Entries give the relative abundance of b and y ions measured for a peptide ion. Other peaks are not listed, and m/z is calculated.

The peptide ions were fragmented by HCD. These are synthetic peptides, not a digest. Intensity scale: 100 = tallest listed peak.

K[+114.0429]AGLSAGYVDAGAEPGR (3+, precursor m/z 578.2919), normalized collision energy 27
586.294(100) <y6>
772.358(96) <y8>
862.442(79) <b8>
699.378(56) <b7>
657.331(41) <y7>
329.193(37) <y3>
529.273(24) <y5>
458.236(22) <y4>
871.427(14) <y9>
431.725(11) <b8++>
538.772(11) <b10++>
642.357(10) <b6>
961.510(9) <b9>
1076.537(8) <b10>
481.259(6) <b9++>
484.288(6) <b4>
350.193(4) <b7++>
571.320(4) <b5>
574.291(4) <b11++>
314.182(3) <b2>
602.801(3) <b12++>
175.119(2) <y1>
386.683(2) <y8++>
436.217(2) <y9++>
232.140(1) <y2>
293.651(1) <y6++>
371.204(1) <b3>
1034.490(1) <y10>

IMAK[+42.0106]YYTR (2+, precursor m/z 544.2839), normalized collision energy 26
843.436(100) <y6>
974.476(26) <y7>
602.293(25) <y4>
245.132(22) <b2>
772.399(20) <y5>
487.742(16) <y7++>
422.222(13) <y6++>
439.230(8) <y3>
276.167(4) <y2>
316.169(4) <b3>
386.703(4) <y5++>
175.119(3) <y1>
486.274(3) <b4>

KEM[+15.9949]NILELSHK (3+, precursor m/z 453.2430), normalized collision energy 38
519.223(100) <b4>
284.172(82) <y2>
613.330(81) <y5>
371.204(72) <y3>
632.307(65) <b5>
484.288(48) <y4>
726.414(40) <y6>
405.180(26) <b3>
147.113(19) <y1>
258.145(10) <b2>
260.115(8) <b4++>
203.094(7) <b3++>
745.391(5) <b6>
839.499(2) <y7>
874.434(2) <b7>
316.657(1) <b5++>

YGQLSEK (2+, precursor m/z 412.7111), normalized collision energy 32
661.352(100) <y6>
363.187(60) <y3>
476.271(34) <y4>
147.113(31) <y1>
221.092(23) <b2>
276.155(20) <y2>
349.151(14) <b3>
604.330(11) <y5>

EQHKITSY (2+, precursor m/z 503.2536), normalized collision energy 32
182.081(100) <y1>
269.113(62) <y2>
748.399(56) <y6>
374.703(43) <y6++>
611.340(28) <y5>
412.717(26) <b7++>
636.346(20) <b5>
523.262(15) <b4>
258.108(12) <b2>
737.394(11) <b6>
370.161(8) <y3>
824.426(7) <b7>

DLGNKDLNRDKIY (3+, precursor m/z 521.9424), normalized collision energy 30
668.354(100) <y11++>
635.331(56) <b11++>
182.081(43) <y1>
691.873(35) <b12++>
229.118(19) <b2>
461.261(14) <y7++>
639.844(14) <y10++>
643.305(12) <b6>
295.165(10) <y2>
582.822(9) <y9++>
571.283(8) <b10++>
513.770(6) <b9++>
1036.542(6) <y8>
518.775(5) <y8++>
286.140(4) <b3>
528.278(4) <b5>
921.515(4) <y7>
423.260(3) <y3>

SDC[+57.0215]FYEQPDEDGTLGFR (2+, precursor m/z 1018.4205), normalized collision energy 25
1106.511(100) <y10>
1234.570(21) <y11>
1363.612(20) <y12>
930.330(15) <b7>
802.271(14) <b6>
673.229(13) <b5>
363.097(12) <b3>
1526.676(12) <y13>
510.165(11) <b4>
650.362(9) <y6>
379.209(8) <y3>
765.389(6) <y7>
894.432(6) <y8>
492.293(4) <y4>
175.119(3) <y1>
322.187(3) <y2>
1673.744(2) <y14>
203.066(1) <b2>
593.341(1) <y5>
837.376(1) <y14++>

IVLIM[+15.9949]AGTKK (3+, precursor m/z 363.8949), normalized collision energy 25
439.262(100) <y8++>
651.349(68) <y6>
213.160(47) <b2>
382.720(42) <y7++>
488.797(42) <y9++>
504.314(30) <y5>
764.433(27) <y7>
326.178(13) <y6++>
433.277(12) <y4>
147.113(8) <y1>
326.244(6) <b3>
472.286(4) <b9++>
275.208(3) <y2>
439.328(3) <b4>
877.518(3) <y8>
376.255(2) <y3>

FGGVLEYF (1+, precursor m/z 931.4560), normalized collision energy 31
262.119(100) <b3>
361.187(90) <b4>
329.150(72) <y2>
474.271(27) <b5>
166.086(22) <y1>
603.314(21) <b6>
205.097(19) <b2>
766.377(5) <b7>